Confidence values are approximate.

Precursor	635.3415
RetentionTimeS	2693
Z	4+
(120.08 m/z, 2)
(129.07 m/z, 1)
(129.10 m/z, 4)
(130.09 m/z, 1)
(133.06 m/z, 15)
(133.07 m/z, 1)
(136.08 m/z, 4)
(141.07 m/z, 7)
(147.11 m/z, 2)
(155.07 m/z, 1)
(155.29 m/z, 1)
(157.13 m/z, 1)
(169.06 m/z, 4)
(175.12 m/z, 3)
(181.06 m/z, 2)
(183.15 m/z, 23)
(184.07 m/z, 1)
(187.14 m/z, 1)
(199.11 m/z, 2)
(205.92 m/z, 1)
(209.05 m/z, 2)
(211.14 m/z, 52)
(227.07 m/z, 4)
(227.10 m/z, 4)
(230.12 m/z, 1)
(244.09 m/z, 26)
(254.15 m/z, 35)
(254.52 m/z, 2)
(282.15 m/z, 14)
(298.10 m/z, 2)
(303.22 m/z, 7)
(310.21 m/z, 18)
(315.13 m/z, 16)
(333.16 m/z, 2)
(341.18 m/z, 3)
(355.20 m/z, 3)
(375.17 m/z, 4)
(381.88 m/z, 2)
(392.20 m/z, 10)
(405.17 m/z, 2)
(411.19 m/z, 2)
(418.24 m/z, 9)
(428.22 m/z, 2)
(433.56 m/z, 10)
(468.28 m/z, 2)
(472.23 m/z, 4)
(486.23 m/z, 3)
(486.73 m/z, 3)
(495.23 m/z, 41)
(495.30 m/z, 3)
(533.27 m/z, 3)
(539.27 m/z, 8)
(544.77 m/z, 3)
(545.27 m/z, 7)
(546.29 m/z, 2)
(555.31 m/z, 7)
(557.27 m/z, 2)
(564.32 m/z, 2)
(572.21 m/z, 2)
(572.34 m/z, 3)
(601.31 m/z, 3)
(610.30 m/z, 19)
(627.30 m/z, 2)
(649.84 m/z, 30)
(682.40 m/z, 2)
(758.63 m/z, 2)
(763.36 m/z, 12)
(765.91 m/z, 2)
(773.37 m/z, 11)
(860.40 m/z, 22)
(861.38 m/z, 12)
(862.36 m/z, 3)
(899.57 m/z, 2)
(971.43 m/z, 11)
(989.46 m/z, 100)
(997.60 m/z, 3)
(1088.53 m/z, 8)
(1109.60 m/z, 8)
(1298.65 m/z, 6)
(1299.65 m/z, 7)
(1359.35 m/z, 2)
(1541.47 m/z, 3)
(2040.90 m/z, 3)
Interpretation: DQALQAKASLTIPLVPETEDDRK
Confidence: 0.99
PTMs: none
Elemental formula: C109H184N30O39
Mass error: +1.3 ppm
Explained intensity: 61%
Cleavages seen: 12 of 22
From protein: Probable splicing factor YJU2B (YJU2B, P13994)
Position in protein: 204-226
Fragment matches: 989.46 y8, 211.14 IP internal, 495.23 y8^2, 649.84 y11^2, 244.09 b2, 183.15 IP-CO internal, 310.21 PLV internal, 315.13 b3, 763.36 y6, 433.56 y11^3, 418.24 y3, 1109.60 b11-H2O, 1088.53 y9, 303.22 y2, 1299.65 y11 13C, 555.31 b11-H2O^2, 1298.65 y11, 227.07 b2-NH3, 227.10 PE internal, 129.10 y1-H2O, 544.77 y9^2, 486.23 y8-H2O^2, 533.27 y4, 601.31 y10^2, 147.11 y1, 411.19 b4-NH3, 428.22 b4, 298.10 b3-NH3, 199.11 PE-CO internal, 130.09 y1-NH3

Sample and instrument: Sample species: Homo sapiens. The proteins had been digested by trypsin. Fragmentation = HCD.